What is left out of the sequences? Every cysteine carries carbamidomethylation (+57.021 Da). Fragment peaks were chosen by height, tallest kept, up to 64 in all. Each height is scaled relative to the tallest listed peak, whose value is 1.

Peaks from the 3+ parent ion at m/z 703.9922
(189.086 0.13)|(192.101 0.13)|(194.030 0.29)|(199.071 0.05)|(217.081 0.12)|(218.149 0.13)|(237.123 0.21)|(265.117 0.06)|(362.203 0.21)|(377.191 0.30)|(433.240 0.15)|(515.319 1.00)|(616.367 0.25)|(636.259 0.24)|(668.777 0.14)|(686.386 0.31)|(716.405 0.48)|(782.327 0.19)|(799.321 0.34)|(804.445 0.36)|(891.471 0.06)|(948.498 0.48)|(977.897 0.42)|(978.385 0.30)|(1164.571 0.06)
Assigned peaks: 189.086: internal ST; 199.071: internal TD-H2O; 217.081: internal TD; 218.149: y2+; 237.123: a2+; 265.117: b2+; 515.319: y5+; 616.367: y6+; 636.259: b5+; 799.321: b6+; 804.445: y8+; 891.471: y9+; 948.498: y10+; 1164.571: y12+
Top hit: YTDQQYFSEGSTSTPSIAK
Estimated confidence: 99%
PTMs: none
Elemental formula: C92H136N22O35
Monoisotopic mass: 2108.9538 Da
Error: +0.4 ppm
Matched intensity: 54%
Bond coverage: 10 of 18
Organism: Pseudomonas putida
Neutral mass: 2108.955 Da
Order not shown by the fragments: Y1-T2, D3-Q5, S8-E9, T12-S13, P15-I17, A18-K19

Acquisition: In terms of species, the sample is from Pseudomonas putida KT2440. Experimental condition: strain: PaW85 (KT2440 isogenic); material: whole cells; genotype: wild type; medium: M9 glucose + casamino acids; time: mid-log phase. Proteolytic enzyme: trypsin. Acquisition instrument: LTQ Orbitrap XL.